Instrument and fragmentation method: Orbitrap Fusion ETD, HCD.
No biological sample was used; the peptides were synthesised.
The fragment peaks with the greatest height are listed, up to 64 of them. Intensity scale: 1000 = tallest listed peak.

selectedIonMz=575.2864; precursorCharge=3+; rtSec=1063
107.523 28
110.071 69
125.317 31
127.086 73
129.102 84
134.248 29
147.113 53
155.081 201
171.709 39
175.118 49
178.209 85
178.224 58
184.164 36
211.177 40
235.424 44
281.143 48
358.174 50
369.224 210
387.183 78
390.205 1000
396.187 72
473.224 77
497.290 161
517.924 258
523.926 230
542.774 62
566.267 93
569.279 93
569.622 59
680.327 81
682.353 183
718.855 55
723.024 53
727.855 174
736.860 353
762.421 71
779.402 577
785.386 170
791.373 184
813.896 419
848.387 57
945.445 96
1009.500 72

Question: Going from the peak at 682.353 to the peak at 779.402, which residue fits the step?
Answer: gap=97.049; residue=proline (P); residue mass=97.053

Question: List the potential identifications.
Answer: PGPPTAGHTEPPSEPPR
Posterior probability: 99%

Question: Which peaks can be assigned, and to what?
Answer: [(110.071, "immonium H"), (127.086, "a2"), (155.081, "b2"), (175.118, "y1"), (369.224, "y3"), (390.205, "y7++"), (473.224, "b10++"), (523.926, "y15+++"), (569.279, "parent-H2O+++"), (569.622, "parent-H2O+++ iso1"), (682.353, "y6"), (727.855, "y14-H2O++"), (736.860, "y14++"), (779.402, "y7"), (785.386, "y15++"), (813.896, "y16++"), (945.445, "b10"), (1009.500, "y9")]